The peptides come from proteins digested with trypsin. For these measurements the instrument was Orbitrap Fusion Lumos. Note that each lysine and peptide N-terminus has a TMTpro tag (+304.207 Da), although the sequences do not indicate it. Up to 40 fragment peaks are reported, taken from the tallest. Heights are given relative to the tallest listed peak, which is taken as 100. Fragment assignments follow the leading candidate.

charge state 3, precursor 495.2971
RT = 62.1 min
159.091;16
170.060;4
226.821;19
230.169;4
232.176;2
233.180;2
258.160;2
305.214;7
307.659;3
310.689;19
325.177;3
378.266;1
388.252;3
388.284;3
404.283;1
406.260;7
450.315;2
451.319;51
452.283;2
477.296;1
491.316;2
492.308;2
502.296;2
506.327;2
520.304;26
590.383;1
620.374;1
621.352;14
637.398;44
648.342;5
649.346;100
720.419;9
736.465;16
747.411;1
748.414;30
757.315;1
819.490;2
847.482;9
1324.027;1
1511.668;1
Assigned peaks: y1 +K = 451.32, y2 +W = 637.40, y3 +V = 736.47, b1 +T = 406.26, b2 +N = 520.30, b3 +E = 649.35, b4 +V = 748.41, b5 +V = 847.48, y2-NH3 = 620.37, y2-NH3++ = 310.69, b2-H2O = 502.30, a1 = 378.27, a2 = 492.31, a3 = 621.35, a4 = 720.42, a5 = 819.49, Imm-W = 159.09, whole tag = 305.21
Peptide call: TNEVVWK (near certain, 99%)
Mods: only the fixed ones
Formula: C56[13C]14H112N12[15N]4O18
Theoretical neutral mass: 1482.8692 Da
Precursor error: +0.2 ppm
Matched intensity: 84%
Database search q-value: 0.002
Observed mass: 1482.869 Da